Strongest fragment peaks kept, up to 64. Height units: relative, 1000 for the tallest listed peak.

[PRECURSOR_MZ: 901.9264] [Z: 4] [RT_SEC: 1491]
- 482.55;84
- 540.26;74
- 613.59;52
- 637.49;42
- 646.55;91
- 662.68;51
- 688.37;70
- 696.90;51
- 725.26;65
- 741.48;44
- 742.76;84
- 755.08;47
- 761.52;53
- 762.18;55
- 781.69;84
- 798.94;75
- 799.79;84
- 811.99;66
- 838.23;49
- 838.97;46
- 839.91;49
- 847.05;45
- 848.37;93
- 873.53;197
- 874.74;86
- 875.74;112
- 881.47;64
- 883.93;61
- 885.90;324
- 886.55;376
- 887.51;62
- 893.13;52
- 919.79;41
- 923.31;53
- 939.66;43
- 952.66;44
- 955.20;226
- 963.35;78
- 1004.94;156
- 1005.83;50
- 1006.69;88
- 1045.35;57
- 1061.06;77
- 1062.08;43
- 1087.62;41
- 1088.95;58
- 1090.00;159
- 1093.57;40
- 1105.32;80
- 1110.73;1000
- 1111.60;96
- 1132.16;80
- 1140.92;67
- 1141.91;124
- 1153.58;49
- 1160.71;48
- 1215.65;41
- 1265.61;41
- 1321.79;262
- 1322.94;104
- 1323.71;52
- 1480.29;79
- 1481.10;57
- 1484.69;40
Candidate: DVMQNHLLQMLC[+57.0215]LVAM[+15.9949]EKPASTNSDDVRDEK as its M+1 isotope
Posterior probability: 0.60
Next best: DVMQNHLLQMLC[+57.0215]LVAM[+15.9949]EKPASTN[+0.9840]SDDVRDEK, probability 0.25; something unlisted, probability 0.15
Protein's organism: Homo sapiens
Precursor neutral mass: 3603.676 Da (M+1 peak)
Assigned peaks (best match): y5 at 646.55; y6 at 761.52; y8 at 963.35; y8++ at 482.55; y11 at 1265.61; y14++ at 781.69; y17++ at 955.20; y18++ at 1004.94; y19++ at 1061.06; b6 at 725.26; b12++ at 742.76; b14++ at 848.37; b15++ at 883.93

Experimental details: This sample is of Homo sapiens origin. Conditions of this sample: strain: HEK293T; material: Flag-immunopurified G6PD from cells; genotype: G6PD site-specific acetyl-lysine K95; extract: in-gel trypsin digest of G6PD band. Proteins were cut into peptides with trypsin. Recorded with CID fragmentation (instrument: LTQ Orbitrap). Fragment m/z values are accurate only to about 0.5.